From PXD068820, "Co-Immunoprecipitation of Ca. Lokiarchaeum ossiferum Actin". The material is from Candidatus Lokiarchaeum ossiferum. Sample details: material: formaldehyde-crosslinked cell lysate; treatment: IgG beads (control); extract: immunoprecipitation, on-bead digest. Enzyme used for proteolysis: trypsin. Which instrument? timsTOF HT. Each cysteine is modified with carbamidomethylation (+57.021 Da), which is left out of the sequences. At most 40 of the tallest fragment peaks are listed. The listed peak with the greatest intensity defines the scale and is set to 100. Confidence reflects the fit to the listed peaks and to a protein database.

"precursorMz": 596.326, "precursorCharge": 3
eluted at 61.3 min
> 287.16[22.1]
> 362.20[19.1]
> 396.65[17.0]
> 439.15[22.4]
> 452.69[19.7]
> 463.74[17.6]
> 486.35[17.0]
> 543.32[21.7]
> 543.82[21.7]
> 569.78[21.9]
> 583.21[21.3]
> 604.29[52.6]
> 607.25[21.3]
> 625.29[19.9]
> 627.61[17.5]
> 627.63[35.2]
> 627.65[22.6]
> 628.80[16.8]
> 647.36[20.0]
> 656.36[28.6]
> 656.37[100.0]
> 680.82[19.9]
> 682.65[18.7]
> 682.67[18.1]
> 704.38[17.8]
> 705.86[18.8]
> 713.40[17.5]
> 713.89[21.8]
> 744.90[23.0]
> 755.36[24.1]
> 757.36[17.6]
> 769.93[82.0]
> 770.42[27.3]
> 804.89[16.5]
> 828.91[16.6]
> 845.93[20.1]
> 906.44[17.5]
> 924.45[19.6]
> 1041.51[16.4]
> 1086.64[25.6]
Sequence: TFLNPEHSVFELIIK
Match confidence: 0.90
Formula: C85H131N19O23
Theoretical neutral mass: 1785.9665 Da
Backbone bonds with an ion: 4 of 14
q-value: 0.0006
Species: Candidatus Lokiarchaeum
Neutral mass: 1785.956 Da
Peak assignments: 543.32 y9 2+, 543.82 y9 2+ isotope, 647.36 y11-H2O 2+, 656.37 y11 2+, 704.38 y12-H2O 2+, 713.40 y12 2+, 769.93 y13 2+